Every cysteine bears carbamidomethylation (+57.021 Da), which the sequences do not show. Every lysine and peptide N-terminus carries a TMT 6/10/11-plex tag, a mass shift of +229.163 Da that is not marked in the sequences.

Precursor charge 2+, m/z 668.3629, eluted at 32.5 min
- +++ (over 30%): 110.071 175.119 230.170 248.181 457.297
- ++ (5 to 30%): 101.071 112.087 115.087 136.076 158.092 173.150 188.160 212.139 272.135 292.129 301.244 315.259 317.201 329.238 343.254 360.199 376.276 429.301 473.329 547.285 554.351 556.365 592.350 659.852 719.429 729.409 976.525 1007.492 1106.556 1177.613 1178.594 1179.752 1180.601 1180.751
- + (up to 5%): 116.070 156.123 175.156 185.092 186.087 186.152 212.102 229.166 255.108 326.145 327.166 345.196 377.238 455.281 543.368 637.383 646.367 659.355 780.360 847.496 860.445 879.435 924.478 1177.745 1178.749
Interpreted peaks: 175.119 y1, 360.199 y3, 780.360 y6, 879.435 y7, 1007.492 y8, 329.238 b1, 457.297 b2, 556.365 b3, 719.429 b4, 847.496 b5, 976.525 b6, 158.092 y1-17, 272.135 y2-17, 301.244 a1, 429.301 a2, 659.355 precursor-18^2, 659.852 precursor-17^2, 101.071 immonium Q, 112.087 immonium R-17, 136.076 immonium Y, 230.170 intact tag
Putative peptide: VQVYQEANR [0.99]
Mass error: -2.5 ppm
Cleavages seen: 7 of 8
Protein: Phosphoribosyl pyrophosphate synthase-associated protein 2 (PRPSAP2, A0A669BP51)
Precursor neutral mass: 1334.711 Da

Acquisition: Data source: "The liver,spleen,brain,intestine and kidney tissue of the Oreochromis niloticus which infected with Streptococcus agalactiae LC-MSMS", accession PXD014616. The sample was taken from Oreochromis niloticus niloticus. Sample details: fraction: 10. Protease used: trypsin. How were the spectra acquired? On Q Exactive, using HCD.